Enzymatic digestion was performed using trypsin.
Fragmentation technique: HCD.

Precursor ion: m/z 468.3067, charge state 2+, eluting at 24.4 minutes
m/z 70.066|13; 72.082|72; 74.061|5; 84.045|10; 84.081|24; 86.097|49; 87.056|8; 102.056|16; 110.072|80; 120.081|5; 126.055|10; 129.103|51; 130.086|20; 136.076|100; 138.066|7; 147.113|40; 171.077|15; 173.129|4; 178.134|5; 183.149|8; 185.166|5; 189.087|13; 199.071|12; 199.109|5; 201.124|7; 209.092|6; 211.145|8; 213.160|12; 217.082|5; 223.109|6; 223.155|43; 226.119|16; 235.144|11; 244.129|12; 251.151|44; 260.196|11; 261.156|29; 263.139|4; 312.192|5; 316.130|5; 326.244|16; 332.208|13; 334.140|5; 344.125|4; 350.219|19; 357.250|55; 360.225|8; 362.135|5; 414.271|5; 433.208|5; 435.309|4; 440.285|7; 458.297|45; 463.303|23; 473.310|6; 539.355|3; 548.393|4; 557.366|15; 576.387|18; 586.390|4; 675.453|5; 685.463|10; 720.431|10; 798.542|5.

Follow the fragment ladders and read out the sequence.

Given a precursor m/z of 468.3067 and a charge of 2+, the neutral mass equals 934.599 Da.

y fragments, read from the C-terminus, starting with one water and one proton (19.018):
y1 147.113: +128.095 = K
y2 261.156: +114.043 = N
y3 360.225: +99.069 = V
y4 473.310: +113.085 = L/I
y5 586.390: +113.080 = L/I
y6 685.463: +99.073 = V
y7 798.542: +113.079 = L/I
Delta mass, final y ion to intact peptide (MH+): 137.06 = H

b series from the N-terminal end, starting value H+ (1.007):
b2 251.151: +250.144 = tentatively H + L/I, order unknown
b3 350.219: +99.068 = V
b4 463.303: +113.084 = L/I
b5 576.387: +113.084 = L/I
b6 675.453: +99.066 = V
From the final b ion to the whole peptide (MH+ minus water): 242.14 = tentatively E + L/I, or K + N, order unknown

Record: peptide HLVILVNK, matched; mass 934.596 Da, calculated. The mass differences alone cannot distinguish L from I.

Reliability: 99%
Peak identities:
- 72.082: Imm-V
- 84.081: Imm-K-NH3
- 86.097: Imm-L/I
- 87.056: Imm-N
- 110.072: Imm-H
- 129.103: y1-H2O
- 130.086: y1-NH3
- 147.113: y1
- 185.166: internal LV-CO
- 213.160: internal LV
- 223.155: a2
- 244.129: y2-NH3
- 251.151: b2
- 261.156: y2
- 326.244: internal LVI
- 332.208: b3-H2O
- 350.219: b3
- 360.225: y3
- 435.309: a4
- 440.285: internal ILVN
- 463.303: b4
- 473.310: y4
- 548.393: a5
- 576.387: b5
- 586.390: y5
- 675.453: b6
- 685.463: y6
- 798.542: y7
Apparently also in the isolation window: ESYVTPLK [z=2] - b2 217.082, y2 260.196, y3 357.250, y4 458.297, y5 557.366, y6 720.431